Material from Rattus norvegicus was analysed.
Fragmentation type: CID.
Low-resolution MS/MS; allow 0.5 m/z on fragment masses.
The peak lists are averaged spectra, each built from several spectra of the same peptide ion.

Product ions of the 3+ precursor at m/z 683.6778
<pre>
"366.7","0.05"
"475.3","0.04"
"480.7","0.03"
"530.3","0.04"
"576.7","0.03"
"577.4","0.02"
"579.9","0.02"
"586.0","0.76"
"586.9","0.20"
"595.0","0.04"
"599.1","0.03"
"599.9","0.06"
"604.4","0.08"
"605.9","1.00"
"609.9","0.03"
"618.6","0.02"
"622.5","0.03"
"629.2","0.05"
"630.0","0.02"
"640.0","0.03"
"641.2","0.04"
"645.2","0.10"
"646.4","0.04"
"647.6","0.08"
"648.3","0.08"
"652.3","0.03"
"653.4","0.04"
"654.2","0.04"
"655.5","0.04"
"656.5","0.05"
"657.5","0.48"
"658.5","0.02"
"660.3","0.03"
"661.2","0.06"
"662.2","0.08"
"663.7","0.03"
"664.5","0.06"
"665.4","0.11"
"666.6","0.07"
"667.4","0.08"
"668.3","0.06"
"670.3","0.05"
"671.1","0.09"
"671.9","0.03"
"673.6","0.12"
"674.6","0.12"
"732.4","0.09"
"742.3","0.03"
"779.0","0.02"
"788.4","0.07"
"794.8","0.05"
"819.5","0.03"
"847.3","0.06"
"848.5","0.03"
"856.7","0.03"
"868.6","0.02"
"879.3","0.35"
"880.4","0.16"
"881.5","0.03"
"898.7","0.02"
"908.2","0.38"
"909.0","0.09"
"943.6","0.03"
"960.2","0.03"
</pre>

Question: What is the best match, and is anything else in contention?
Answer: YAPEFRDPLIDKEHYR, 0.99

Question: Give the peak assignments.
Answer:
475.3	y3
586.0	y9^2
604.4	y4
605.9	y14^3
732.4	y5
879.3	b7
880.4	b7 iso1
908.2	y14^2

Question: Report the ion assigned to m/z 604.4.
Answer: m/z 604.4 is identified as y4, representing the last 4 residues (EHYR), charge 1+.